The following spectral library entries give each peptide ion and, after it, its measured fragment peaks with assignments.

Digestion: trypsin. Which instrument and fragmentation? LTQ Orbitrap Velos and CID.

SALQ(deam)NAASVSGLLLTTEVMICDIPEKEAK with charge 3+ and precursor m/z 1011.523
401.200[17] b4+ / 498.219[28] b5-NH3+ / 515.247[18] b5+ / 551.246[21] /
568.272[78] b6-H2O+ / 569.254[82] b6-NH3+ / 585.302[25] / 586.281[106] b6+ /
622.279[22] / 639.308[38] b7-H2O+ / 640.295[98] b7-NH3+ / 656.336[20] /
657.320[49] b7+ / 701.378[19] y6+ / 708.330[18] / 709.317[23] /
726.338[31] b8-H2O+ / 727.324[36] b8-NH3+ / 744.354[43] b8+ / 754.372[74] /
803.400[28] y14++ / 807.399[48] / 808.385[61] / 814.462[40] y7+ /
824.429[22] / 825.409[141] b9-H2O+ / 843.420[94] b9+ / 853.917[60] y15++ /
894.414[19] / 895.411[28] / 910.464[86] y16++ / 912.447[71] b10-H2O+ /
914.430[19] / 915.461[18] / 921.141[54] y26+++ / 930.455[77] b10+ /
948.473[37] / 948.720[32] / 952.834[27] / 958.508[27] /
958.831[119] y27+++ / 960.158[36] / 967.003[84] y17++ / 1024.059[25] /
1052.057[477] y19++ / 1083.523[17] b12-NH3+ / 1094.934[17] / 1095.573[999] y20++ /
1100.562[28] b12+ / 1131.896[25] / 1145.108[386] y21++ / 1165.585[16] /
1179.622[16] y22-H2O++ / 1180.640[22] / 1188.624[679] y22++ / 1215.147[32] y23-H2O++ /
1224.140[737] y23++ / 1259.657[235] y24++ / 1308.176[31] y25-NH3++ / 1316.680[288] y25++ /
1372.217[20] / 1372.702[33] y26-NH3++ / 1381.204[146] y26++ / 1437.745[20] y27++
P(correct): 98%